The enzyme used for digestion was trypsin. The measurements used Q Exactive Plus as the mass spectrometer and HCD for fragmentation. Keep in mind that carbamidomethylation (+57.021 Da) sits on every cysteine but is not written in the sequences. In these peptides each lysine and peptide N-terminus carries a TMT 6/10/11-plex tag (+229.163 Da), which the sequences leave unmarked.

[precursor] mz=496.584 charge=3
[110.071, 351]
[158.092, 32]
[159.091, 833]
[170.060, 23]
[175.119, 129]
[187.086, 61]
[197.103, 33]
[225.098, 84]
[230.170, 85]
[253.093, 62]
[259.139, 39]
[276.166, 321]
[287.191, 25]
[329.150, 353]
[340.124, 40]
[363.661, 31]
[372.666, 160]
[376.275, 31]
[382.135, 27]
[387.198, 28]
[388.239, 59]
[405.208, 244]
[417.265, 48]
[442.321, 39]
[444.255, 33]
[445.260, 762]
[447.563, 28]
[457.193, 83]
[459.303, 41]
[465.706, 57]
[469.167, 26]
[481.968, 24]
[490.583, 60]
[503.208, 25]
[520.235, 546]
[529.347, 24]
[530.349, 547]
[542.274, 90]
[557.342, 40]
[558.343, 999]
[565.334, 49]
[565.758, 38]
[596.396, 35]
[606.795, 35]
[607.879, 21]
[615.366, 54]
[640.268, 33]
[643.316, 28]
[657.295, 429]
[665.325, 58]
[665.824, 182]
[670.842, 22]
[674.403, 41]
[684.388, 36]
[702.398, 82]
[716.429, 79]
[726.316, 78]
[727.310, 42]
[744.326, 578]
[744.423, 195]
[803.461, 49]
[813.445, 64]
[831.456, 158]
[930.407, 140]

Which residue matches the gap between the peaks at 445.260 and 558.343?
Measured gap 113.083 versus residue mass 113.084: a match to leucine or isoleucine (L/I).

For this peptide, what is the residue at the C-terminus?
Arginine (R).

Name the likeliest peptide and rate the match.
GTGIWSHDETR
Match confidence: 99%

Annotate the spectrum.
{"175.119": "y1", "276.166": "y2", "405.208": "y3", "520.235": "y4", "657.295": "y5", "329.150": "y5^2", "744.326": "y6", "372.666": "y6^2", "930.407": "y7", "465.706": "y7^2", "287.191": "b1", "388.239": "b2", "445.260": "b3", "558.343": "b4", "744.423": "b5", "831.456": "b6", "542.274": "b8^2", "606.795": "b9^2", "158.092": "y1-17", "259.139": "y2-17", "387.198": "y3-18", "503.208": "y4-17", "640.268": "y5-17", "726.316": "y6-18", "363.661": "y6-18^2", "457.193": "y7-17^2", "813.445": "b6-18", "417.265": "a3", "530.349": "a4", "716.429": "a5", "803.461": "a6", "490.583": "p-18^3", "197.103": "internal-SH-28", "225.098": "internal-SH", "253.093": "internal-HD", "340.124": "internal-SHD", "382.135": "internal-HDE", "469.167": "internal-SHDE", "110.071": "Imm-H", "159.091": "Imm-W", "230.170": "whole tag"}